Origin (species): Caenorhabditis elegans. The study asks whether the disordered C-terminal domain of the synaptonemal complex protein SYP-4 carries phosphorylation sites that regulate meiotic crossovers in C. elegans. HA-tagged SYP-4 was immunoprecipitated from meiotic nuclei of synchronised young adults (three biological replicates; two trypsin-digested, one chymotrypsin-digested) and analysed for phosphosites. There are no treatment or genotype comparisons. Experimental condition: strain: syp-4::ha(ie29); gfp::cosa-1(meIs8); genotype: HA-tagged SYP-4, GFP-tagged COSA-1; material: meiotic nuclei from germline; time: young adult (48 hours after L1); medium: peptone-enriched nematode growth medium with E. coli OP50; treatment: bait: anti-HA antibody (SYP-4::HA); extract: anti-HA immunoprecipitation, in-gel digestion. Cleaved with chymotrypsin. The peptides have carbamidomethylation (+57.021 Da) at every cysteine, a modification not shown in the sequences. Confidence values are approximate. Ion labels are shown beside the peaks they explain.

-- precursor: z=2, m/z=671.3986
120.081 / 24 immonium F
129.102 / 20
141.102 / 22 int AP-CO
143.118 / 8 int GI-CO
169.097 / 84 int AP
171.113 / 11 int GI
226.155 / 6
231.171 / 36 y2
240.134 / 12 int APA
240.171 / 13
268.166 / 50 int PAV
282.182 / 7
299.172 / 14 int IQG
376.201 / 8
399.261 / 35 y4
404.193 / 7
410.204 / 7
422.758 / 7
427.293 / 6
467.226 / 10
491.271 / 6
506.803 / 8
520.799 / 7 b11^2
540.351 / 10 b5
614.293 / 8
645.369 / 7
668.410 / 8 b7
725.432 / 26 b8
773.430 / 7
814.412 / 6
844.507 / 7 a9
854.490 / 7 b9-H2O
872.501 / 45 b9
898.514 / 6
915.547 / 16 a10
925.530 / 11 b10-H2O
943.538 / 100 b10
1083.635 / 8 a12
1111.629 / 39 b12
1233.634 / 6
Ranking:
1) KIQGIGAGFAPAVL [high, 99%]
Monoisotopic mass: 1340.7816 Da; Share of listed intensity explained: 80%; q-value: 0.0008; Protein: Cysteine synthase 1 (cysl-1, Q93244); Residues: 224-237; Organism: Caenorhabditis elegans; Peptide ends: one end was not made by the enzyme; Order not shown by the fragments: K1-I5, G6-A7, V13-L14